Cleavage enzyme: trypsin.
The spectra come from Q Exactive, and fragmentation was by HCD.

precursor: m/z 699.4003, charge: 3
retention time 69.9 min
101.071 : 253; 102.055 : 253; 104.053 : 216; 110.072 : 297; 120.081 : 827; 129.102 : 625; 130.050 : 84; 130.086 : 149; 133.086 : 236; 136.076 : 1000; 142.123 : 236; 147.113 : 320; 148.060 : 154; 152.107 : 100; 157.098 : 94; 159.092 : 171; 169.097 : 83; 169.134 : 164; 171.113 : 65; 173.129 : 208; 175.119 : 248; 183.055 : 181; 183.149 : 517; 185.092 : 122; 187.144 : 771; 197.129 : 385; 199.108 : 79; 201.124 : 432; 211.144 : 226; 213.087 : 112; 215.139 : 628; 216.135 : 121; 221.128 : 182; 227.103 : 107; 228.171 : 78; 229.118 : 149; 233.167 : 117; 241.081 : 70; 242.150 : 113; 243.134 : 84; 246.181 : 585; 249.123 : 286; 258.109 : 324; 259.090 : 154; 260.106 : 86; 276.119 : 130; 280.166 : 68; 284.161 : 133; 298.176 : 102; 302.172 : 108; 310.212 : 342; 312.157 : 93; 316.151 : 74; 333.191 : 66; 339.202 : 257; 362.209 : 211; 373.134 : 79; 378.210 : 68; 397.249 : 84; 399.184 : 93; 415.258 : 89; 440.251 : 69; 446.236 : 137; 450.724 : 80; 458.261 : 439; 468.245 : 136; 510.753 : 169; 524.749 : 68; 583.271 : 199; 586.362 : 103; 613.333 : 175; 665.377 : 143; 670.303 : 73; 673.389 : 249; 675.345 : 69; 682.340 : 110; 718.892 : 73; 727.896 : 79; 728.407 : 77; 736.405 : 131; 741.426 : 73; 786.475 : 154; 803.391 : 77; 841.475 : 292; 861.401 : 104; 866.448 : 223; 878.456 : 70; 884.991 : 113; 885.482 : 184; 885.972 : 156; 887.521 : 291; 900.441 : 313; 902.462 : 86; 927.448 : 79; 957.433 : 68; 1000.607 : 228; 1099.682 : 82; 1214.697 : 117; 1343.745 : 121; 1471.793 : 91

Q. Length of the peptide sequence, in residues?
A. Peptide length = 19 residues.

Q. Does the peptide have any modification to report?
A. No modifications to list.

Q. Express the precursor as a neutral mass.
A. M = (m/z − 1.00728) × 3 = 2095.179 Da.

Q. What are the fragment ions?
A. {"147.113": "y1", "246.181": "y2", "458.261": "y4", "586.362": "y5", "673.389": "y6", "786.475": "y7", "887.521": "y8", "1000.607": "y9", "1099.682": "y10", "1214.697": "y11", "1343.745": "y12", "1471.793": "y13", "736.405": "y13++", "841.475": "y15++", "884.991": "y16++", "215.139": "b2", "415.258": "b4", "129.102": "y1-H2O", "130.086": "y1-NH3", "228.171": "y2-H2O", "440.251": "y4-H2O", "727.896": "y13-NH3++", "197.129": "b2-H2O", "310.212": "b3-H2O", "397.249": "b4-H2O", "187.144": "a2", "280.166": "LSP-H2O internal", "284.161": "TLS-H2O internal", "298.176": "LSP internal", "302.172": "TLS internal", "312.157": "PDV internal", "339.202": "PIQ internal", "373.134": "QED internal", "468.245": "PIQE internal", "583.271": "PIQED internal", "682.340": "PIQEDV internal", "101.071": "Q immonium", "102.055": "E immonium"}

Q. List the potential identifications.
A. LTLSPIQEDVLTLSKPDVK (prob. 0.99)

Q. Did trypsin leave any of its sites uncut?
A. None.

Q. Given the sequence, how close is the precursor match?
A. Calculated m/z: 699.3998; error: +0.7 ppm.

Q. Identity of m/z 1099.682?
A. mz=1099.682; ion=y10; description=the last 10 residues (VLTLSKPDVK), charge 1+